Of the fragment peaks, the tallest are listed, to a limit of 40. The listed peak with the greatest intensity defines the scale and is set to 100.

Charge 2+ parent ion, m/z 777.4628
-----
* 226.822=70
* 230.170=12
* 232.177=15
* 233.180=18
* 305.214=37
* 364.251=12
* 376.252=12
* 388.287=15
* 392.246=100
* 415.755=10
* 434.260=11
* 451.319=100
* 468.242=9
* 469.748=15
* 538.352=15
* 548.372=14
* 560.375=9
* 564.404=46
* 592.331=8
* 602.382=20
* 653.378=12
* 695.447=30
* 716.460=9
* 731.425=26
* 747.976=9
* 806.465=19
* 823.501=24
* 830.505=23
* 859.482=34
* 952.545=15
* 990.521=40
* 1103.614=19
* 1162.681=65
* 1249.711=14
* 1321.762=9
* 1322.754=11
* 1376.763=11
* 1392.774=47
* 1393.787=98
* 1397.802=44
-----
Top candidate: [TMTpro]-SPLEQMLK[TMTpro] - 99%
PTMs: a TMTpro tag on the N-terminus and a TMTpro tag on K8 | Error: -2.2 ppm | Share of listed intensity explained: 52% | Backbone bonds with an ion: 6 of 7 | Order not fixed by the main ion series: P2-L3
Fragment annotation:
y1: 451.319
y2: 564.404
y3: 695.447
y4: 823.501
y5: 952.545
y7: 1162.681
b1: 392.246
b3: 602.382
b4: 731.425
b5: 859.482
b6: 990.521
b7: 1103.614
a1: 364.251
internal PLEQ: 468.242
cleaved tag: 305.214

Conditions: The proteins underwent trypsin digestion. MS used: Orbitrap Fusion Lumos.